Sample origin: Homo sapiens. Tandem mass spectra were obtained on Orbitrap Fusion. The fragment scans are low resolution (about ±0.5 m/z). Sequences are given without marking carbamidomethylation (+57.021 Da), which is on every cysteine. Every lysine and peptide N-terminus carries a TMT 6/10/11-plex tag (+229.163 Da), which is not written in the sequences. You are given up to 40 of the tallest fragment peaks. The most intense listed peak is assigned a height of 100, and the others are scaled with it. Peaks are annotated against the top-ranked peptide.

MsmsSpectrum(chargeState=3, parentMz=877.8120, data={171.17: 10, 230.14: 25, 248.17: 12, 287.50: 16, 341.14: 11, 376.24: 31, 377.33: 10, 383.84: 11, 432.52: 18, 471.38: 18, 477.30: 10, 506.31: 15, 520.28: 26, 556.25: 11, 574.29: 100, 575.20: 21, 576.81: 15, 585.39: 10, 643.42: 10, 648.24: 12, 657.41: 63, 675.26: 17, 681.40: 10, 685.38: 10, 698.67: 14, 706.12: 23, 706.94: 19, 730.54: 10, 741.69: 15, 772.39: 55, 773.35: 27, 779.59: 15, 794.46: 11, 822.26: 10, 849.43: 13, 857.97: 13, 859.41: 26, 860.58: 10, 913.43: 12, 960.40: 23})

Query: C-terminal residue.
K (lysine).

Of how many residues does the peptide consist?
Its length is 19 residues.

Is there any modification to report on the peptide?
The answer is yes: phosphorylation on S3 and oxidation on M11.

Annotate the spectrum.
b4-98^2 = 341.14 | y1 = 376.24 | y1+i = 377.33 | b6-98^2 or a2 = 471.38 | y2 = 477.30 | b6^2 = 520.28 | y3-18 or b8-98^2 = 556.25 | y3 = 574.29 | y3+i = 575.20 | b7^2 = 576.81 | b3-18 = 648.24 | b10-98^2 = 657.41 | y4 = 675.26 | b4-98 = 681.40 | y5 = 772.39 | y5+i = 773.35 | b5-98 = 794.46 | y6 = 859.41 | y6+i = 860.58 | y7 = 960.40

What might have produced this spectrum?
{"RLS[Phospho]LLFLGSDM[Oxidation]ITSPTPTK": "very strong"}

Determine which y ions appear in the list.
y1, y2, y3, y4, y5, y6 and y7.

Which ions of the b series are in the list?
b6 and b7.